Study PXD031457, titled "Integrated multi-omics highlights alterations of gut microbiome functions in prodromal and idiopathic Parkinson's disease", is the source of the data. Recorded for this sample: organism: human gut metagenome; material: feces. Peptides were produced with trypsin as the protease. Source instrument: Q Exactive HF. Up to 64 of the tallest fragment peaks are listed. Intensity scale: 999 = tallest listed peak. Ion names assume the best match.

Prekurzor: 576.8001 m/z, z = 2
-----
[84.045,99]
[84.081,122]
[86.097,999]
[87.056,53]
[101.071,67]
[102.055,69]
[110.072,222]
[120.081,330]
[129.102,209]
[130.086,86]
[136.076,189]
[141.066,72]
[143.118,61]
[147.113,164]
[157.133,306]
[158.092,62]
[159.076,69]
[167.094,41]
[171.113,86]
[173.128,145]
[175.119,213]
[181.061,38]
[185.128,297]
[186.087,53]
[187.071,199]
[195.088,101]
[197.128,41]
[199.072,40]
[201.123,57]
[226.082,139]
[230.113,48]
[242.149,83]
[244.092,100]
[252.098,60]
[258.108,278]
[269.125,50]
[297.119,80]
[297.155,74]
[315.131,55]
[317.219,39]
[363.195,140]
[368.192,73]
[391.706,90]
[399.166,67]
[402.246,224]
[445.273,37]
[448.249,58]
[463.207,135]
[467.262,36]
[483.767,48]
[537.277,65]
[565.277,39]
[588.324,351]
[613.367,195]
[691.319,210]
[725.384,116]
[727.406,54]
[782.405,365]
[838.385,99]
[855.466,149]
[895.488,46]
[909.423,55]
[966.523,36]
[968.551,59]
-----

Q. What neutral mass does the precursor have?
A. 1151.586 Da, where the mass equals 2 times (m/z − 1.00728).

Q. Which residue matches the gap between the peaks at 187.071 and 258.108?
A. The observed gap, 71.037, agrees with the residue mass of alanine (A), 71.037.

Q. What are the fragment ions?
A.
86.097	imm(L/I)
110.072	imm(H)
143.118	int. LG-CO
157.133	int. AL-CO
158.092	y1-NH3
159.076	a2
167.094	int. GH-CO
171.113	int. LG
175.119	y1
185.128	int. AL
187.071	b2
195.088	int. GH
230.113	a3
242.149	int. ALG
258.108	b3
363.195	y6(2+)
391.706	y7(2+)
402.246	y4
448.249	y8(2+)
483.767	y9(2+)
537.277	a6
565.277	b6
588.324	y5
725.384	y6
782.405	y7
895.488	y8
966.523	y9

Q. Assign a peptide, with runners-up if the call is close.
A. {"ADALGHWGVAR": 0.99}

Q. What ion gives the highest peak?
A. Peak at m/z 86.097, assigned imm(L/I): the immonium ion of leucine or isoleucine.

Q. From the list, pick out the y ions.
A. y1, y4, y5, y6, y7, y8 and y9.